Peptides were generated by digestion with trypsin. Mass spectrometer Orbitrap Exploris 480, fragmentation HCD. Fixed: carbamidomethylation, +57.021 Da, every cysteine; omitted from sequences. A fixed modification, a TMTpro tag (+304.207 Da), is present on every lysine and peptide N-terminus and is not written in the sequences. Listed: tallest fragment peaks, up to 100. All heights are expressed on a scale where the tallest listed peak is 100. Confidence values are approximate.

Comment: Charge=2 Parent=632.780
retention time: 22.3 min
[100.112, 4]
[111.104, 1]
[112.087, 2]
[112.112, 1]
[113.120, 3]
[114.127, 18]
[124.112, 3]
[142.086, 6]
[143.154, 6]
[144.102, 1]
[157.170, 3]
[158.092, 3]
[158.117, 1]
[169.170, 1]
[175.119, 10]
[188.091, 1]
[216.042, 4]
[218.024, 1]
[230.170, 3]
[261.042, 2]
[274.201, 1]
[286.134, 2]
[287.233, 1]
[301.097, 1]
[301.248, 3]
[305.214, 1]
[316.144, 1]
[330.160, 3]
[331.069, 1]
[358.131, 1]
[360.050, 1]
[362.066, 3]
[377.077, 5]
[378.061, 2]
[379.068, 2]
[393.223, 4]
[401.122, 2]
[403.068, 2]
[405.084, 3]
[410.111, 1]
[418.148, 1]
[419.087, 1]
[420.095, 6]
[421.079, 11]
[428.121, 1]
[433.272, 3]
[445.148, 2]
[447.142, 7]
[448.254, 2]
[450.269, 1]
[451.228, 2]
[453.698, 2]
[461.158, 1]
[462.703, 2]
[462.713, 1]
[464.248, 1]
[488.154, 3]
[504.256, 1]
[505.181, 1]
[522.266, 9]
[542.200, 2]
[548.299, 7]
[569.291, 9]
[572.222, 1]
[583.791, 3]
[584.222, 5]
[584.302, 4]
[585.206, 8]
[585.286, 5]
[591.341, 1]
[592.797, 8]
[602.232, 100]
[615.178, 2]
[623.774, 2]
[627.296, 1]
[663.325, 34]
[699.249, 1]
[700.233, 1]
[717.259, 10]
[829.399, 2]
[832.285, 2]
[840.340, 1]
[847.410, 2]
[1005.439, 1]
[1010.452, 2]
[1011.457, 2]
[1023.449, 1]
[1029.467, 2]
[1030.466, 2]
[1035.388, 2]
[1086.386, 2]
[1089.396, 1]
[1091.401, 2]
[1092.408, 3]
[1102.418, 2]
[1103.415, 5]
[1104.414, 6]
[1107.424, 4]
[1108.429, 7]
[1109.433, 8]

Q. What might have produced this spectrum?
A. QDDPSY(+79.97)R (confidence 99%)

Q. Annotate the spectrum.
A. 112.09 is immonium R-NH3, 158.09 is y1-NH3, 175.12 is y1, 216.04 is immonium Y(ph), 305.21 is tag ion, 331.07 is internal SY(+79.97), 401.12 is y2-NH3, 410.11 is internal PSY(+79.97)-H2O, 418.15 is y2, 428.12 is internal PSY(+79.97), 433.27 is b1, 488.15 is y3-NH3, 505.18 is y3, 548.30 is b2, 583.79 is precursor-H3PO4^2, 584.22 is y4-H2O, 585.21 is y4-NH3, 602.23 is y4, 623.77 is precursor-H2O^2, 663.33 is b3, 699.25 is y5-H2O, 700.23 is y5-NH3, 717.26 is y5, 829.40 is b5-H2O, 832.29 is y6, 847.41 is b5

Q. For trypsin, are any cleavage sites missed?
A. None were missed.

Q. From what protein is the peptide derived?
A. Catenin beta-1 (CTNNB1, P35222), residues 711 to 717.